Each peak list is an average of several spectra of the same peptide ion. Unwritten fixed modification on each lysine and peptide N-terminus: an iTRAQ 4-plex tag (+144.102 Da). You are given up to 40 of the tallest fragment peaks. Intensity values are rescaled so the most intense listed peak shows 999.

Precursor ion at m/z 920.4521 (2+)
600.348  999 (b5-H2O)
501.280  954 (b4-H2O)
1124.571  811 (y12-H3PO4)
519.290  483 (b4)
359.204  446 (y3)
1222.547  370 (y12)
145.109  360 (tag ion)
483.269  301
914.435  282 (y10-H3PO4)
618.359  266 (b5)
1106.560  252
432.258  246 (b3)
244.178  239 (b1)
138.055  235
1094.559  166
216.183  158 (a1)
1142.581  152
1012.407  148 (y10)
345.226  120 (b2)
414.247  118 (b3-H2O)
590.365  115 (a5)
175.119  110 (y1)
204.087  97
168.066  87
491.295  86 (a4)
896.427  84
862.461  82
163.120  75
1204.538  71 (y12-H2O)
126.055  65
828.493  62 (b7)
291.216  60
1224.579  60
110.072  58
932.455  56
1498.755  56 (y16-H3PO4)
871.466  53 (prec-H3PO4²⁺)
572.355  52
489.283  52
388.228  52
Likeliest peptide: VTSSVPLPSGGTSS[Phospho]PSR (confidence 80%) or VTSSVPLPSGGTS[Phospho]SPSR (confidence 10%) or VTSSVPLPS[Phospho]GGTSSPSR (confidence 5%) or VTSSVPLPSGGT[Phospho]SSPSR (confidence 5%)
Protein's organism: Mus musculus

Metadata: The specimen is from Mus musculus. Spectra were acquired by HCD fragmentation.